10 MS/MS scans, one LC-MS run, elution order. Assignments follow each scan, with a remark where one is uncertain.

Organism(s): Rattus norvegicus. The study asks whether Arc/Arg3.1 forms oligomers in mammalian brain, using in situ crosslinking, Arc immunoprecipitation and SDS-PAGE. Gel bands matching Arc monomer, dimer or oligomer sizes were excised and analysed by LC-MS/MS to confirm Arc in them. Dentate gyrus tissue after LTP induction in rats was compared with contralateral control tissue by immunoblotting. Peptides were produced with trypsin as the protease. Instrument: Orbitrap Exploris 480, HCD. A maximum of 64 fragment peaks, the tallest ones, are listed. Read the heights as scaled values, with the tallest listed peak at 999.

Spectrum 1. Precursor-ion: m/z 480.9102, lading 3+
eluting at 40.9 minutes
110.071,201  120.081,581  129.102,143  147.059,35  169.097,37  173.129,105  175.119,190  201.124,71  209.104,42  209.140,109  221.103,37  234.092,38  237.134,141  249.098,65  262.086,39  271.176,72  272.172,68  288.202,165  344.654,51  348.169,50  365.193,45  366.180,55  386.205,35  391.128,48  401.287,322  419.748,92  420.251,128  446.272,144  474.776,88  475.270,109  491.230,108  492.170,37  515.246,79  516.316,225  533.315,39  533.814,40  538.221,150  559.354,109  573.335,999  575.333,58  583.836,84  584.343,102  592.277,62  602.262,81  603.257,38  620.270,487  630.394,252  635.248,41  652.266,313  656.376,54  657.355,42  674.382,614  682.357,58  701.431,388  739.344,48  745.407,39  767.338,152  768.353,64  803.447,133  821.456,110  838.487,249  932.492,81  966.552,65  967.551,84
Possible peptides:
  KTSC(pam)EFTGDILR (more likely than not)
Peak annotations: 573.335 = y5+, 674.382 = y6+, 120.081 = Imm-F, 620.270 = b5+, 401.287 = y3+, 516.316 = y4+, 175.119 = y1+, 288.202 = y2+, 767.338 = b6+, 803.447 = y7-H2O+, 821.456 = y7+, 491.230 = b4+, 602.262 = b5-H2O+, 271.176 = y2-NH3+, 592.277 = a5+, 656.376 = y6-H2O+, 391.128 = int. SC(pam)E, 739.344 = a6+, 657.355 = y6-NH3+, 262.086 = int. SC(pam), 234.092 = int. SC(pam)-CO

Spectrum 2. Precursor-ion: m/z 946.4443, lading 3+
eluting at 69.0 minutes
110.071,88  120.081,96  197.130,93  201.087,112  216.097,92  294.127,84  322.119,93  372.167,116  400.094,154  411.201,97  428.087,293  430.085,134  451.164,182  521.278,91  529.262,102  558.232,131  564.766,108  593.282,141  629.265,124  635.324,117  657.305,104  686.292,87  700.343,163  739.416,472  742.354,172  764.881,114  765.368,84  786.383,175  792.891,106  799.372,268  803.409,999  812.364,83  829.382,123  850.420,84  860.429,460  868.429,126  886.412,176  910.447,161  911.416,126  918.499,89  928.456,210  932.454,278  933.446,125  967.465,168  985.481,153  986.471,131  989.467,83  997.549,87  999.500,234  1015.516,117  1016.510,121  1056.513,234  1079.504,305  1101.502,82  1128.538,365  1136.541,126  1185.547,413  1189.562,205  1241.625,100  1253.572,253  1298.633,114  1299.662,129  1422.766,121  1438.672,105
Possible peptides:
  AYHE(cam)QLTVAEITNAC(cam)FEPANQM(ox)VK (less likely)
  (cam)-AYHEQLTVAEITNAC(cam)FEPANQM(ox)VK (less likely)
Peak annotations under the best match: 803.409 = y7+, 739.416 = y7-CH4SO+, 932.454 = y8+, 799.372 = b6+, 999.500 = b8+, 786.383 = y7-NH3+, 558.232 = b4+, 911.416 = y16-NH3++, 635.324 = y5+, 372.167 = b3+, 657.305 = int. PANQM(ox)V, 529.262 = int. E(cam)QLT, 411.201 = int. PANQ, 120.081 = Imm-F, 521.278 = y4+, 110.071 = Imm-H, 686.292 = b5+

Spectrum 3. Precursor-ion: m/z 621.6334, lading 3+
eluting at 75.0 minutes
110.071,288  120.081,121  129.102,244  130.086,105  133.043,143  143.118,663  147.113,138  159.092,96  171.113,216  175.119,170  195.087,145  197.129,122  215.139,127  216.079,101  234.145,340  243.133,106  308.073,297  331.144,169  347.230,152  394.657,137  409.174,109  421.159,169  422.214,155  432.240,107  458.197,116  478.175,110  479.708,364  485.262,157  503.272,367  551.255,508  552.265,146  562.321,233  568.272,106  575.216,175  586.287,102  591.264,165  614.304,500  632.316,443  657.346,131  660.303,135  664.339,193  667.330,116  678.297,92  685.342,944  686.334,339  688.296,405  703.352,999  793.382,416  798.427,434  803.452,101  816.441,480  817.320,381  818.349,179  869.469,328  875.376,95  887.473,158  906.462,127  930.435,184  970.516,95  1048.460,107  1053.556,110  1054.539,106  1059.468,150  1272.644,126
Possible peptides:
  AVC(cam)M(ox)LSNTT(-h2o)AIAEAWAR (more likely than not)
  AVC(cam)M(ox)LSNT(-h2o)TAIAEAWAR (less likely)
  AVC(cam)M(ox)LSNTTAIAE(-h2o)AWAR (less likely)
Peak annotations under the best match: 703.352 = y6+, 685.342 = y6-H2O+, 143.118 = a2+, 614.304 = y5-H2O+, 816.441 = y7+, 632.316 = y5+, 798.427 = y7-H2O+, 503.272 = y4+, 686.334 = y6-NH3+, 869.469 = y8-H2O+, 308.073 = int. C(cam)M(ox), 171.113 = b2+, 175.119 = y1+, 421.159 = int. C(cam)M(ox)L, 331.144 = b3+, 591.264 = b5+, 887.473 = y8+, 485.262 = y4-H2O+, 133.043 = Imm-C(cam), 1272.644 = y12+, 1053.556 = y10-H2O+, 478.175 = b4+, 432.240 = y3+, 1054.539 = y10-NH3+, 159.092 = Imm-W, 875.376 = b8-H2O+, 970.516 = y9+, 678.297 = b6+

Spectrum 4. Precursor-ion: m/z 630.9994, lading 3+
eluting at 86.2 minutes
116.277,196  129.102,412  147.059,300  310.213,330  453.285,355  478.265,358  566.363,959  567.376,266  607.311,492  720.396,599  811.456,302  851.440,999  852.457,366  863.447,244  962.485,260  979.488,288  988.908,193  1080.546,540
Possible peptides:
  AGKPVIC(cam)ANQMLESMIK via the M+1 peak (highly likely)
Peak annotations: 851.440 = y7+, 566.363 = b6+, 720.396 = y6+, 607.311 = y5+, 129.102 = y1-H2O+, 478.265 = y4+, 453.285 = b5+, 310.213 = int. PVI, 979.488 = y8+, 962.485 = y8-NH3+

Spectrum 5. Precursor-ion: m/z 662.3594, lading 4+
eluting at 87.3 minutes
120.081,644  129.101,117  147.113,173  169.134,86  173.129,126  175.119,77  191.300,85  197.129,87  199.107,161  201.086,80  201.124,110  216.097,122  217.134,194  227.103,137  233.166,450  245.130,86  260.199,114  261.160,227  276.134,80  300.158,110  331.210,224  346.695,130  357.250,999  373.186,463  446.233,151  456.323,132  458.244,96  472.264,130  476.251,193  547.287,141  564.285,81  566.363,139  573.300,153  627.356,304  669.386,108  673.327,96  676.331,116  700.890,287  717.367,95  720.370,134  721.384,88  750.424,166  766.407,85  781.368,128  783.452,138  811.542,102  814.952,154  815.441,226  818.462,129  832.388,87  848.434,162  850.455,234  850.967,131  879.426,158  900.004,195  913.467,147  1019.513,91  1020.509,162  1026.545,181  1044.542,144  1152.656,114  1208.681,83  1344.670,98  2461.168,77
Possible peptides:
  FLSQPFQVAEVFTGHM(ox)GK(cam)LVPLK (more likely than not)
Peak annotations: 357.250 = y3+, 120.081 = Imm-F, 373.186 = int. QPF, 233.166 = a2+, 627.356 = y11++, 700.890 = y12++, 850.455 = y15++, 261.160 = b2+, 900.004 = y16++, 217.134 = int. PF-CO, 476.251 = b4+, 147.113 = y1+, 750.424 = y13++, 848.434 = b7+, 814.952 = y14++, 573.300 = b5+, 720.370 = b6+, 456.323 = y4+, 818.462 = y15-CH4SO++, 173.129 = int. LS-CO, 216.097 = int. SQ, 129.101 = y1-H2O+, 1152.656 = y10+, 260.199 = y2+, 201.124 = int. LS, 300.158 = int. VAE, 811.542 = y7+, 458.244 = b4-H2O+, 197.129 = int. VP, 169.134 = int. VP-CO, 245.130 = int. PF, 201.086 = int. AE, 276.134 = int. FQ

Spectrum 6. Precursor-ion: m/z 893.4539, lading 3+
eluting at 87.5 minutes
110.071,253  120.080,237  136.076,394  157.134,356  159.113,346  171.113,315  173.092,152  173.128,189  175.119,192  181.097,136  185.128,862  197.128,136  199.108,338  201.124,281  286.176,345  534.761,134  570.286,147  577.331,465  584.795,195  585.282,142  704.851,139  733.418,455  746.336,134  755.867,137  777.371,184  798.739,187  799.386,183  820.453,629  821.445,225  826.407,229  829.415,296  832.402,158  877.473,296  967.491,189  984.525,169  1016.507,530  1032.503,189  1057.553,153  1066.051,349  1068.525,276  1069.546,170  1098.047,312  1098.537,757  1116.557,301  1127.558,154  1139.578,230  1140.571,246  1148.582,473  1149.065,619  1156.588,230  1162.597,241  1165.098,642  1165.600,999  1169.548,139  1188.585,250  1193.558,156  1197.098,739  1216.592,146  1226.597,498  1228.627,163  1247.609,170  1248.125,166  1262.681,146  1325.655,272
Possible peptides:
  LATPTYGDLNH(cam)LVSATM(ox)SGVTTSLR (about even)
  LATPTYGD(cam)LNHLVSATM(ox)SGVTTSLR (less likely)
Peak annotations under the best match: 1165.600 = y22-CH4SO++ isotope, 185.128 = b2+, 1197.098 = y22++, 1165.098 = y22-CH4SO++, 820.453 = y8+, 1016.507 = y19++, 1226.597 = y12+, 1148.582 = y21++, 577.331 = y5+, 733.418 = y7+, 136.076 = Imm-Y, 157.134 = a2+, 286.176 = b3+, 199.108 = int. TP, 171.113 = int. TP-CO, 1098.047 = y20++, 1116.557 = y21-CH4SO++, 201.124 = int. VT, 1068.525 = y10+, 1325.655 = y13+, 110.071 = Imm-H, 1188.585 = y22-NH3++, 1139.578 = y11+, 175.119 = y1+, 173.128 = int. VT-CO, 967.491 = y9+, 1247.609 = y23++, 173.092 = int. AT, 570.286 = y11++, 181.097 = int. TP-H2O, 534.761 = y10++

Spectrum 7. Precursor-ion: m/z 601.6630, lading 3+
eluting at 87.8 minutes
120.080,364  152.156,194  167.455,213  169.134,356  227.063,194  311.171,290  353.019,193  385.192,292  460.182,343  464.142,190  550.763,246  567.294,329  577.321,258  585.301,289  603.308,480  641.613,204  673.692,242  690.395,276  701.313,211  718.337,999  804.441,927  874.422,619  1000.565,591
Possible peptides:
  PGMVVTFAPVNITTEVK (highly likely)
Peak annotations: 804.441 = y7+, 1000.565 = y9+, 120.080 = Imm-F, 567.294 = b6-H2O+, 385.192 = b4+, 311.171 = int. PVN, 585.301 = b6+, 690.395 = y6+, 577.321 = y5+

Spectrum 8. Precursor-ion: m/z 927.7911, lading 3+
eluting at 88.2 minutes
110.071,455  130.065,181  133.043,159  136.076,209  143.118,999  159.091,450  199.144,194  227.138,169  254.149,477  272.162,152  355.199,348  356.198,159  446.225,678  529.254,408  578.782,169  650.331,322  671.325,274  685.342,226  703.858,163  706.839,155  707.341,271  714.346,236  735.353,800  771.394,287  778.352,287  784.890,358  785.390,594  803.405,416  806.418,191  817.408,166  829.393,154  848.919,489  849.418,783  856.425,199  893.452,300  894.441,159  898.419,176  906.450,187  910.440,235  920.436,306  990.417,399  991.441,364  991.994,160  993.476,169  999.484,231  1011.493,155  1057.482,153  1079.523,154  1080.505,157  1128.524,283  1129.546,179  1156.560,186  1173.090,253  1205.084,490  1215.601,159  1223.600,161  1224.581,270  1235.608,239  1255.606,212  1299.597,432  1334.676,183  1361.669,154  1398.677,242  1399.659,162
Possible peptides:
  (cam)-LTTPTYGDLNHLVSATM(ox)SGVTTC(cam)LR (about even)
Peak annotations: 143.118 = a1+, 785.390 = b14++, 1205.084 = y22++, 254.149 = b2-H2O+, 110.071 = Imm-H, 1299.597 = y12+, 355.199 = b3-H2O+, 650.331 = y5+, 893.452 = y8+, 1173.090 = y22-CH4SO++, 1398.677 = y13+, 1235.608 = y12-CH4SO+, 1255.606 = y23++, 136.076 = Imm-Y, 806.418 = y7+, 1156.560 = y21++, 1334.676 = y13-CH4SO+, 1223.600 = y23-CH4SO++, 133.043 = Imm-C(cam), 272.162 = b2+

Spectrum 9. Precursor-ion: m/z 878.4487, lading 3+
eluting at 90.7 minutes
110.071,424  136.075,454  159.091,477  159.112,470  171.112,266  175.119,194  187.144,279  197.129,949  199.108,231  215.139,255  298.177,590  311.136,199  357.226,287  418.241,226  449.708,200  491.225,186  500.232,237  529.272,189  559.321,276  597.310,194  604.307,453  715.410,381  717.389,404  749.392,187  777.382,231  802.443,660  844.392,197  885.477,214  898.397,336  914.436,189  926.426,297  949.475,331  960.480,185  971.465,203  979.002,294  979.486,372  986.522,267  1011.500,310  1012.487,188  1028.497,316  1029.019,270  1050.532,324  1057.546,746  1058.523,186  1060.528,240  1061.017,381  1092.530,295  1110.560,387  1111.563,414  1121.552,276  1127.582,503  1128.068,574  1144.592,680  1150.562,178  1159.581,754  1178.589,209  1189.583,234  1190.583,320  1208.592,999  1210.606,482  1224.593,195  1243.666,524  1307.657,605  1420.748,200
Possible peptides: unknown

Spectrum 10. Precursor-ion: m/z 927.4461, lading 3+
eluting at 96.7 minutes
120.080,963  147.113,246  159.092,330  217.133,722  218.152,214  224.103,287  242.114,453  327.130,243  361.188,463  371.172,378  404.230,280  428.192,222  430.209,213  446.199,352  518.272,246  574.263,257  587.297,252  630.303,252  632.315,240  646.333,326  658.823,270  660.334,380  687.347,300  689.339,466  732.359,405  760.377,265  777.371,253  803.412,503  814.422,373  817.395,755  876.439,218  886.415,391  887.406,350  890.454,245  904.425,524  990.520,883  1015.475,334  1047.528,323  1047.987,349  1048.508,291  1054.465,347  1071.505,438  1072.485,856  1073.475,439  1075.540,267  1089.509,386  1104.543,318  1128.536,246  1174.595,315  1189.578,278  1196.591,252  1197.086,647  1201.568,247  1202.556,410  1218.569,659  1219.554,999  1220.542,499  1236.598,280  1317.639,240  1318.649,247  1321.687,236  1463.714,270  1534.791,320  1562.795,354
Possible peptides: no peptide assigned